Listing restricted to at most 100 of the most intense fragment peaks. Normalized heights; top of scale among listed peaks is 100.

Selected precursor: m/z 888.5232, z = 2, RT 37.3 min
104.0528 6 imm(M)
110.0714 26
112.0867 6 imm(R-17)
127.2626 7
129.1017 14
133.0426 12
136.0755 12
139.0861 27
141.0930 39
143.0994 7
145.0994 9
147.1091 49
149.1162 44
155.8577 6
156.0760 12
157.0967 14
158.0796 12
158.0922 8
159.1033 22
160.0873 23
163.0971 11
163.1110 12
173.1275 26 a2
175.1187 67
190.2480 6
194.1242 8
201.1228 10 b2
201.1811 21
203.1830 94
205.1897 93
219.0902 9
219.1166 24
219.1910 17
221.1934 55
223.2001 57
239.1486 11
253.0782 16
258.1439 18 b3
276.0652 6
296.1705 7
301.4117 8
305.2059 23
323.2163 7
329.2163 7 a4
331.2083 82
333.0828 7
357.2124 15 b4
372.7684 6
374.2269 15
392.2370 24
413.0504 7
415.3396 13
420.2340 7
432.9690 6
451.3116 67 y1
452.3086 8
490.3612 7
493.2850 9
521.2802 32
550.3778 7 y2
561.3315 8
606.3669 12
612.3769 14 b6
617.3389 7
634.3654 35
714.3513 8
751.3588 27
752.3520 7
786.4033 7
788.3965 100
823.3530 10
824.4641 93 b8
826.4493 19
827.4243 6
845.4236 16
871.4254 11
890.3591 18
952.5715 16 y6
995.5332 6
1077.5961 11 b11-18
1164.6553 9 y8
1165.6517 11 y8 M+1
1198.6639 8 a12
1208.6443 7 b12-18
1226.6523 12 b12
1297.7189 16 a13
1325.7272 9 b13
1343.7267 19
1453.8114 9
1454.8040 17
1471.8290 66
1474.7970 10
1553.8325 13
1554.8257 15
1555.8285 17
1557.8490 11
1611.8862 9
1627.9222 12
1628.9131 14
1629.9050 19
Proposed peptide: SIGVVRPDGITMVK(itraq8) (0.99)
Elemental formula: C71[13C]7H138N21[15N]O22S | Calculated mass: 1775.0282 Da | Share of listed intensity explained: 18% | Cleavages seen: 7 of 13 | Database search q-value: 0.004 | Protein's organism: Penaeus vannamei | Measured neutral mass: 1775.032 Da | Residues the ladder does not order: S1-I2, V5-R6, P7-D8, G9-M12

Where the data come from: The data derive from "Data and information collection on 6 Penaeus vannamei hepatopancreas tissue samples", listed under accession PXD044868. The biological material was derived from Penaeus vannamei. Sample details: material: hepatopancreas; treatment: white spot syndrome virus infection; time: 12 h post infection. Digested with trypsin. Acquisition was done on Q Exactive HF.